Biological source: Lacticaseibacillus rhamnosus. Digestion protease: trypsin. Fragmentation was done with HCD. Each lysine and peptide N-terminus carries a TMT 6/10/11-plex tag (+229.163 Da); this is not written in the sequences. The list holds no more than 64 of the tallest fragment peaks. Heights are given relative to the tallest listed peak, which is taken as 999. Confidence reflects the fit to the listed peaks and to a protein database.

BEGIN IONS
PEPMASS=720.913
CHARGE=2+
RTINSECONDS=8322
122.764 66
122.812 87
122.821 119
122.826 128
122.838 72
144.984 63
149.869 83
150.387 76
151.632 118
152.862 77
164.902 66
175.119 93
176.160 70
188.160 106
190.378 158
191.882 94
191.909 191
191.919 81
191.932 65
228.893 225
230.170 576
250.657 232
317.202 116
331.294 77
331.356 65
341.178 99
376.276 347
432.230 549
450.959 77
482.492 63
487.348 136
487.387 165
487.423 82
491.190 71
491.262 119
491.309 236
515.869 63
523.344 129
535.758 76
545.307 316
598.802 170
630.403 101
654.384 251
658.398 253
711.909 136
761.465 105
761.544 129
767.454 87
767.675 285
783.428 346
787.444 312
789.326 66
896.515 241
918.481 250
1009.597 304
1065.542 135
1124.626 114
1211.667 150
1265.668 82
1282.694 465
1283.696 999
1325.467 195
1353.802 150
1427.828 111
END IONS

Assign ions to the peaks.
* 376.276 = y1+
* 523.344 = y2+
* 654.384 = y3+
* 783.428 = y4+
* 896.515 = y5+
* 1009.597 = y6+
* 1124.626 = y7+
* 317.202 = b1+
* 432.230 = b2+
* 658.398 = b4+
* 787.444 = b5+
* 918.481 = b6+
* 1065.542 = b7+
* 630.403 = a4+
* 711.909 = precursor-H2O++
* 230.170 = tag ion

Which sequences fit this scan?
SDLIEMFK
Match probability: 0.99

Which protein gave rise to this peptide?
Citrate lyase alpha chain (citF, A0A1L7B4X0), residues 453 to 460.

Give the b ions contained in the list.
b1, b2, b4, b5, b6 and b7.

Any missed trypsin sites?
None present.